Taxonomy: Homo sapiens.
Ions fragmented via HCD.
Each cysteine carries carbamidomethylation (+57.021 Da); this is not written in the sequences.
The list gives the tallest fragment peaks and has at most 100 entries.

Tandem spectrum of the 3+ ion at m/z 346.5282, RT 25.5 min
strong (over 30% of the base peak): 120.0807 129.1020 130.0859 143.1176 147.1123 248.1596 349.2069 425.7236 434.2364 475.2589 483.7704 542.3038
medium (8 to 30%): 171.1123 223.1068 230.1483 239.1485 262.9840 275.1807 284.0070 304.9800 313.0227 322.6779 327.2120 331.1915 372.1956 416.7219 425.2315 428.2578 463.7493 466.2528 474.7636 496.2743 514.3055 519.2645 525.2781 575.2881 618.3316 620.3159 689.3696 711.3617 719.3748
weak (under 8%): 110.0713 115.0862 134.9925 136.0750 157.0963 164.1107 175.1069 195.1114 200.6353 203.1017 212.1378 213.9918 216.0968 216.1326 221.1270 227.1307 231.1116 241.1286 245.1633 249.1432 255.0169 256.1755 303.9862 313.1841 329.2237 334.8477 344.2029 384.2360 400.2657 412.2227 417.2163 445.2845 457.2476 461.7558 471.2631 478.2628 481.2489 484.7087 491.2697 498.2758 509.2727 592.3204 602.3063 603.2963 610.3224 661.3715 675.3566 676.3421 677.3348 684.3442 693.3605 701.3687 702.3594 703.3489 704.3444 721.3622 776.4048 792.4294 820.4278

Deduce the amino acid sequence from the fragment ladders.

In neutral form, the 3+ precursor at m/z 346.5282 has a mass of 1036.563 Da.

y series, C-terminal end first, starting from the mass of water plus a proton (19.018):
y1 147.1123: +128.0945 = K
y2 248.1596: +101.0473 = T
y3 349.2069: +101.0473 = T
y4 496.2743: +147.0674 = F
y5 610.3224: +114.0481 = N
y6 711.3617: +101.0393 = T
From the last y ion to the intact peptide (MH+): 326.21 = an open gap

b fragments, read from the N-terminus, starting with one proton (1.007):
b2 171.1123: +170.1050 = a gap consistent with A + V, or G + L/I
b3 327.2120: +156.0997 = R
b4 428.2578: +101.0458 = T
b5 542.3038: +114.0460 = N
b6 689.3696: +147.0658 = F
From the final b ion to the whole peptide (MH+ minus water): 330.19 = an open gap

So far the sequence reads [gap 170.1050]RTNFTTK, with masses in place of the unread parts.

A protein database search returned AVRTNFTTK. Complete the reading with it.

Gap 170.1050 -> AV (170.106)
Peptide mass: 1036.567 Da (calculated).

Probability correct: 0.99
Matched peaks:
mz,ion
147.11,y1
248.16,y2
349.21,y3
175.11,y3++
496.27,y4
610.32,y5
711.36,y6
434.24,y7++
483.77,y8++
171.11,b2
327.21,b3
164.11,b3++
428.26,b4
542.30,b5
689.37,b6
129.10,y1-H2O
130.09,y1-NH3
230.15,y2-H2O
478.26,y4-H2O
693.36,y6-H2O
425.23,y7-H2O++
425.72,y7-NH3++
474.76,y8-H2O++
475.26,y8-NH3++
525.28,b5-NH3
143.12,a2
400.27,a4
514.31,a5
661.37,a6
203.10,int TT
216.10,int TN
256.18,int VR
372.20,int RTN
471.26,int VRTN
519.26,int RTNF
120.08,immonium F